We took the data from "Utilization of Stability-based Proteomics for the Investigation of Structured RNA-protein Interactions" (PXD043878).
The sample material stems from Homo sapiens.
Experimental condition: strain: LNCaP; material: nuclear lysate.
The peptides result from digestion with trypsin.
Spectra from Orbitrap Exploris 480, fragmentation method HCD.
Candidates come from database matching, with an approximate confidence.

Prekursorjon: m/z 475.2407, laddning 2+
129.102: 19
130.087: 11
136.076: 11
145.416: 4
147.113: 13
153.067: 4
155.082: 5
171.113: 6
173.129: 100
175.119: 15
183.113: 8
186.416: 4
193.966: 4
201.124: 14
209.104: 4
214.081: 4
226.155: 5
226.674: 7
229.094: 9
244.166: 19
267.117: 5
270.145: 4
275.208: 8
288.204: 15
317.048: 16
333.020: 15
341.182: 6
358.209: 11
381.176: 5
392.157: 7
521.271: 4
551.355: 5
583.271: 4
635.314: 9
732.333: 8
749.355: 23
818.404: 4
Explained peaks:
- y1+, 147.113
- y2+, 244.166
- y3+, 358.209
- y4+, 521.271
- y5+, 635.314
- y6+, 749.355
- b2+, 201.124
- y1-H2O+, 129.102
- y1-NH3+, 130.087
- y2-H2O+, 226.155
- y3-NH3+, 341.182
- y6-NH3+, 732.333
- b2-H2O+, 183.113
- a2+, 173.129
- internal-NN, 229.094
- internal-NNY, 392.157
- imm Y, 136.076
Best match: SINNYNPK, probability 0.99
Precursor error: +0.4 ppm; Share of listed intensity explained: 67%; Bond coverage: 6 of 7; Source protein: YTH domain-containing family protein 2 (YTHDF2, Q9Y5A9); Protein positions: 394-401; Organism: Homo sapiens; Residues whose order the peaks leave open: S1-I2